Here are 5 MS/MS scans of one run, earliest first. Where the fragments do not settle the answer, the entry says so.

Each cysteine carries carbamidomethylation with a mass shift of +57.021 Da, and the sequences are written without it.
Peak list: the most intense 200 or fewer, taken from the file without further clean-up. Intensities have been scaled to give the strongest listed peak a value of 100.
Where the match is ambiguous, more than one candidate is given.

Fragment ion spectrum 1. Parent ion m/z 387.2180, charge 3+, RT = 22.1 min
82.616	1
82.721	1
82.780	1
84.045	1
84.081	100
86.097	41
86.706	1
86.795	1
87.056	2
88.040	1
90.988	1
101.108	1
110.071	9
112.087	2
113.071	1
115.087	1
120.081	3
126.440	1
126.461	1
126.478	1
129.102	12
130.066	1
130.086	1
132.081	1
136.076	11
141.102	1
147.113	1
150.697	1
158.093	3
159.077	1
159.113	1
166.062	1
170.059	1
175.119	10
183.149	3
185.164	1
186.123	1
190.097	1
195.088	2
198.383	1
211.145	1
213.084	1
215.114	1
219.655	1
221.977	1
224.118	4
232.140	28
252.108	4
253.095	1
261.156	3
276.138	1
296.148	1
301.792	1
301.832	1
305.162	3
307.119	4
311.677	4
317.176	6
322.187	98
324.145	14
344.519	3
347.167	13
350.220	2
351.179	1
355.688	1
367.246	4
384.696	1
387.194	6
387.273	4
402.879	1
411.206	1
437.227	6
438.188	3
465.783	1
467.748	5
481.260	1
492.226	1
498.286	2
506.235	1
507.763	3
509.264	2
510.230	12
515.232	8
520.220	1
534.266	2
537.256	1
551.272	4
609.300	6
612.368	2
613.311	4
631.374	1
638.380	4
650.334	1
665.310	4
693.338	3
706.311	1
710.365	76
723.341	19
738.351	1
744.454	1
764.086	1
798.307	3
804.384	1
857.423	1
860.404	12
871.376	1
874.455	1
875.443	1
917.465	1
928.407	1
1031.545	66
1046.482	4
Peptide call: KPLRMPDFR
Confidence in the match: firm
Mass error: -0.9 ppm; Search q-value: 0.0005
Assignments:
m/z 175.119: y(1) +R
m/z 322.187: y(2) +F
m/z 534.266: y(4) +PD
m/z 665.310: y(5) +M
m/z 411.206: y(6)(2+) +R
m/z 467.748: y(7)(2+) +L
m/z 1031.545: y(8) +P
m/z 344.519: y(8)(3+)
m/z 158.093: y(1)-NH3
m/z 305.162: y(2)-NH3
m/z 324.145: y(5)-H2O(2+)
m/z 804.384: y(6)-NH3
m/z 917.465: y(7)-NH3
m/z 507.763: y(8)-NH3(2+)
m/z 101.108: a(1)
m/z 367.246: int. PLR
m/z 498.286: int. PLRM
m/z 710.365: int. PLRMPD
m/z 84.081: immonium K-NH3
m/z 86.097: immonium L/I
m/z 88.040: immonium D
m/z 112.087: immonium R-NH3
m/z 120.081: immonium F
Probable second peptide in the scan: IWHNVYDGR/3 at m/z 387.19, with y(2) 232.140, y(3) 347.167, b(3) 437.227, y(4) 510.230, b(4) 551.272, y(5) 609.300, y(6) 723.341, y(7) 860.404, y(8) 1046.482

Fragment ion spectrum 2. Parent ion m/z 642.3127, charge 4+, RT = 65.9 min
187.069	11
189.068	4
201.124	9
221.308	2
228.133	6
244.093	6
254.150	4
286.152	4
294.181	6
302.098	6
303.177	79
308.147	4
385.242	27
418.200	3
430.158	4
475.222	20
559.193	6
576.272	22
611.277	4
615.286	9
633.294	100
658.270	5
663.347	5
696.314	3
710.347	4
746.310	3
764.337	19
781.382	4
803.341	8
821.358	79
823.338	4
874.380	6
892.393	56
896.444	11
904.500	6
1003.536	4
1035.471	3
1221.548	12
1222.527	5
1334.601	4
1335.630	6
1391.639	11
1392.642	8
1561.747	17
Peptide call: DADQEVIQHGGALGLGIAGMGTGDQR
Confidence in the match: firm
Mass error: -1.0 ppm; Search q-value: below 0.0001
Assignments:
m/z 303.177: y(2) +QR
m/z 418.200: y(3) +D
m/z 475.222: y(4) +G
m/z 576.272: y(5) +T
m/z 633.294: y(6) +G
m/z 764.337: y(7) +M
m/z 821.358: y(8) +G
m/z 892.393: y(9) +A
m/z 187.069: b(2) +DA
m/z 302.098: b(3) +D
m/z 430.158: b(4) +Q
m/z 559.193: b(5) +E
m/z 658.270: b(6) +V
m/z 1221.548: b(12)
m/z 611.277: b(12)(2+)
m/z 1391.639: b(14) +LG
m/z 1561.747: b(16) +LG
m/z 781.382: b(16)(2+)
m/z 286.152: y(2)-NH3
m/z 615.286: y(6)-H2O
m/z 308.147: y(6)-H2O(2+)
m/z 746.310: y(7)-H2O
m/z 803.341: y(8)-H2O
m/z 874.380: y(9)-H2O
m/z 189.068: int. GM
m/z 228.133: int. GLG
m/z 244.093: int. DQ
m/z 1392.642: b(14) 13C

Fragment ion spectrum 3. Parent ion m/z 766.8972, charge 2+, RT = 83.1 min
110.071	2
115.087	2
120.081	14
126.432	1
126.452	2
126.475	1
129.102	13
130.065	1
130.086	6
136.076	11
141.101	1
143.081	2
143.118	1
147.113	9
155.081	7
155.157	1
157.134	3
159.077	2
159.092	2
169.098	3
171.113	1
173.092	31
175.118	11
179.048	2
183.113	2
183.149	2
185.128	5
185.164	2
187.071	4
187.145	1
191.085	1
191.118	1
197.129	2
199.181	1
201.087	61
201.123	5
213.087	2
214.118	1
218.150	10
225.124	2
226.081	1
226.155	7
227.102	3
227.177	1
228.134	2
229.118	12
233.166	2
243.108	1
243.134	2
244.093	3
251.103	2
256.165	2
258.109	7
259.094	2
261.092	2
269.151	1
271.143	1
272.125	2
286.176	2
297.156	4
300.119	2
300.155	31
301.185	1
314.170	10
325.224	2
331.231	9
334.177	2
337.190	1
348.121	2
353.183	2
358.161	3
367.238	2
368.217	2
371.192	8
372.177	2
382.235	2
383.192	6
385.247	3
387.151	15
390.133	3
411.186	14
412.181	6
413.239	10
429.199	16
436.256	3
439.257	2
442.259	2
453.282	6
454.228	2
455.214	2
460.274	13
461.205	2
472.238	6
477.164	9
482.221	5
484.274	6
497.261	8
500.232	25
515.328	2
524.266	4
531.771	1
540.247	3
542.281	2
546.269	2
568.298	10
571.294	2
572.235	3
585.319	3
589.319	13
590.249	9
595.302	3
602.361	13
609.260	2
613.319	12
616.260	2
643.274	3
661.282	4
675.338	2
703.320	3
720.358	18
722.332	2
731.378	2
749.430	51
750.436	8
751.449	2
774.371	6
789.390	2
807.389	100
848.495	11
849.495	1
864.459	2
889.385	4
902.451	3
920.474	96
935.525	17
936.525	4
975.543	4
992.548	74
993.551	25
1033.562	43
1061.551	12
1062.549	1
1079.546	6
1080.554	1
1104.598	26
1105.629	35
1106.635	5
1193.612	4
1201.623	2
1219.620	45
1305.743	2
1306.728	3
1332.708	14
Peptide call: AEIDALLSMEELAK
Confidence in the match: firm
Mass error: -0.3 ppm; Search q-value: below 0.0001
Assignments:
m/z 147.113: y(1) +K
m/z 218.150: y(2) +A
m/z 331.231: y(3) +L
m/z 460.274: y(4) +E
m/z 589.319: y(5) +E
m/z 720.358: y(6) +M
m/z 807.389: y(7) +S
m/z 920.474: y(8) +L
m/z 1033.562: y(9) +L
m/z 1104.598: y(10) +A
m/z 1219.620: y(11) +D
m/z 1332.708: y(12) +I
m/z 731.378: y(13)(2+) +E
m/z 201.087: b(2) +AE
m/z 314.170: b(3) +I
m/z 429.199: b(4) +D
m/z 500.232: b(5) +A
m/z 613.319: b(6) +L
m/z 129.102: y(1)-H2O
m/z 130.086: y(1)-NH3
m/z 201.123: y(2)-NH3
m/z 442.259: y(4)-H2O
m/z 1201.623: y(11)-H2O
m/z 411.186: b(4)-H2O
m/z 482.221: b(5)-H2O
m/z 595.302: b(6)-H2O
m/z 173.092: a(2)
m/z 286.176: a(3)
m/z 472.238: a(5)
m/z 585.319: a(6)
m/z 157.134: int. AL-CO
m/z 159.077: int. DA-CO
m/z 185.128: int. AL
m/z 187.071: int. DA
m/z 199.181: int. LL-CO
m/z 225.124: int. EI-H2O
m/z 227.177: int. LL
m/z 229.118: int. ID
m/z 243.134: int. EI
m/z 259.094: int. EE
m/z 261.092: int. ME
m/z 300.155: int. IDA
m/z 348.121: int. SME
m/z 358.161: int. EID
m/z 372.177: int. EEL
m/z 390.133: int. MEE
m/z 413.239: int. IDAL
m/z 461.205: int. LSME
m/z 477.164: int. SMEE

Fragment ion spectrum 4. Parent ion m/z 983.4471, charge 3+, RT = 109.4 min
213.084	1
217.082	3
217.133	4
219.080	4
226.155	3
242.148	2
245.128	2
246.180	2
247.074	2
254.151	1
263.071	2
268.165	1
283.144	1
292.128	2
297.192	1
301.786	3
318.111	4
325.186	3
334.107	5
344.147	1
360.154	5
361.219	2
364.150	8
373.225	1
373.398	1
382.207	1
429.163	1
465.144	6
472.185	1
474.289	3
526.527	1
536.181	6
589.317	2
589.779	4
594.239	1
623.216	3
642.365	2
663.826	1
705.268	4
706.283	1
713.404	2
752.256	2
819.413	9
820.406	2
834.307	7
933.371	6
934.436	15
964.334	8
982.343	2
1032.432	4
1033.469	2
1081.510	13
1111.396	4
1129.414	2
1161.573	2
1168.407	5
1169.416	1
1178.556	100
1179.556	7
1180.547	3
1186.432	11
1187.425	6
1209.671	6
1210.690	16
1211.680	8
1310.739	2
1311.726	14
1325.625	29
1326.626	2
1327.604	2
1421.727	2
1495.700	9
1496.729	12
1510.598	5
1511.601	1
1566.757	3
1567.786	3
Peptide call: DMAM[+15.9949]ASEETFGPVAGLFPFDTEDEVVK
Confidence in the match: tentative
Alternative assignments: DM[+15.9949]AMASEETFGPVAGLFPFDTEDEVVK [speculative]
Assignments, taking the likeliest candidate:
m/z 246.180: y(2) +VK
m/z 474.289: y(4) +EV
m/z 589.317: y(5) +D
m/z 819.413: y(7) +TE
m/z 934.436: y(8) +D
m/z 1081.510: y(9) +F
m/z 1178.556: y(10) +P
m/z 589.779: y(10)(2+)
m/z 1325.625: y(11) +F
m/z 1566.757: y(14) +AGL
m/z 247.074: b(2) +DM
m/z 318.111: b(3) +A
m/z 465.144: b(4) +M[+15.9949]
m/z 536.181: b(5) +A
m/z 623.216: b(6) +S
m/z 752.256: b(7) +E
m/z 1129.414: b(10) +ETF
m/z 1186.432: b(11) +G
m/z 1510.598: b(15)
m/z 472.185: b(5)-CH4SO
m/z 964.334: b(9)-H2O
m/z 1111.396: b(10)-H2O
m/z 1168.407: b(11)-H2O
m/z 219.080: a(2)
m/z 217.082: int. SE
m/z 217.133: int. FP-CO
m/z 242.148: int. AGL
m/z 245.128: int. FP
m/z 254.151: int. GPV
m/z 268.165: int. PVA
m/z 325.186: int. GPVA
m/z 360.154: int. PFD
m/z 364.150: int. FDT
m/z 705.268: int. PFDTED
m/z 1169.416: b(11)-H2O 13C
m/z 1179.556: y(10) 13C
m/z 1187.425: b(11) 13C
m/z 1326.626: y(11) 13C
m/z 1511.601: b(15) 13C

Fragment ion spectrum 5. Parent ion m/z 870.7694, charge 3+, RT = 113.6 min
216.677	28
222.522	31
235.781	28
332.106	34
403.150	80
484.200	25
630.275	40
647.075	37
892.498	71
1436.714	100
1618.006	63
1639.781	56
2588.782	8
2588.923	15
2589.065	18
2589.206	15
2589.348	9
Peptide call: DSEAVGAVGTSTVGSSEAIM[+15.9949]LAVLAMK
Confidence in the match: speculative
Alternative assignments: DSEAVGAVGTSTVGSSEAIMLAVLAM[+15.9949]K [speculative]
Assignments, taking the likeliest candidate:
m/z 892.498: y(8)
m/z 332.106: b(3) +DSE
m/z 403.150: b(4) +A
m/z 630.275: b(7) +VGA
m/z 484.200: b(5)-H2O

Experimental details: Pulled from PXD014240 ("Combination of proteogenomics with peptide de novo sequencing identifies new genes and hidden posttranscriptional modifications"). Species: Sordaria macrospora. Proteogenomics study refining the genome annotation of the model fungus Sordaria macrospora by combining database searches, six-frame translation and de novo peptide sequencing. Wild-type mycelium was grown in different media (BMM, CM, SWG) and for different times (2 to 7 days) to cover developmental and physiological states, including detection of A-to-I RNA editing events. Conditions of this sample: strain: R19027 (wild type); genotype: wild type; genome: PRJNA391581; material: mycelium; time: 7 days; medium: BMM liquid medium; method: trypsin digestion, pH 8. Digestion of the proteins employed trypsin.